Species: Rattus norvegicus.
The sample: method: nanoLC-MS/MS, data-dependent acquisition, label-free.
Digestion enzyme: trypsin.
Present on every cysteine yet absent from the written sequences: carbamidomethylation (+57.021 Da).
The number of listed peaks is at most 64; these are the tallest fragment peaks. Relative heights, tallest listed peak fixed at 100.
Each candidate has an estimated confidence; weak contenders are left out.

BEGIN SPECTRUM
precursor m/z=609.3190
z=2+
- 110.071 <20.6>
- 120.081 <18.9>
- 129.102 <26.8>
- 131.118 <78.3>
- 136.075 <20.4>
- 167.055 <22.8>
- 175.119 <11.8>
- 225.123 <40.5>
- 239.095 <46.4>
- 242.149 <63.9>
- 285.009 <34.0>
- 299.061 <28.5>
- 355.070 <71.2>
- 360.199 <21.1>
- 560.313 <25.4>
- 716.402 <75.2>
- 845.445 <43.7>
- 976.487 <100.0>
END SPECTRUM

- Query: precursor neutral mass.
  The calculation (m/z − 1.00728) × 2 returns 1216.623 Da.

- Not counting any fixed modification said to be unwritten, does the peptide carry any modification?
  The answer is no.

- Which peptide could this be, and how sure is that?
  1. LQMEGVSLGQR - 0.99

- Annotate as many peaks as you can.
  175.119 [y1], 225.123 [b2-NH3], 242.149 [b2], 360.199 [y3], 560.313 [y5], 716.402 [y7], 845.445 [y8], 976.487 [y9]

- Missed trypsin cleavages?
  No, none.